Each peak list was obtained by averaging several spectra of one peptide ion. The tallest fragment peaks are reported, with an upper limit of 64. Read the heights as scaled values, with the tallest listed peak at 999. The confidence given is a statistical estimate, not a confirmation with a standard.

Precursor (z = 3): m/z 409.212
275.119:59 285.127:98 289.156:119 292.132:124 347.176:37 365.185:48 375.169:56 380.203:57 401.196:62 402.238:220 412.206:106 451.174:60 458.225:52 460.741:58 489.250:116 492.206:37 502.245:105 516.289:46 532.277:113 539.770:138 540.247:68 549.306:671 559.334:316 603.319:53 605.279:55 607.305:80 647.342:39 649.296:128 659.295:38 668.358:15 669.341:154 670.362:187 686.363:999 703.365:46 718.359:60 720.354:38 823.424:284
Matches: {"FTGPHHFLGGR": "99%"}
Mods: none | Chemical formula: C57H80N18O13 | Explained intensity: 68% | Bond coverage: 8 of 10
Fragment assignments: 275.119 [int(HH)] | 285.127 [int(HF)] | 289.156 [y3] | 292.132 [int(GPH)] | 402.238 [y4] | 412.206 [y7^2+] | 460.741 [y8^2+] | 489.250 [y9^2+] | 532.277 [y5-17] | 539.770 [y10^2+] | 540.247 [b5] | 549.306 [y5] | 659.295 [b6-18] | 669.341 [y6-17] | 686.363 [y6] | 823.424 [y7]

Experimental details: The sample comes from Zea mays. The method of fragmentation was CID.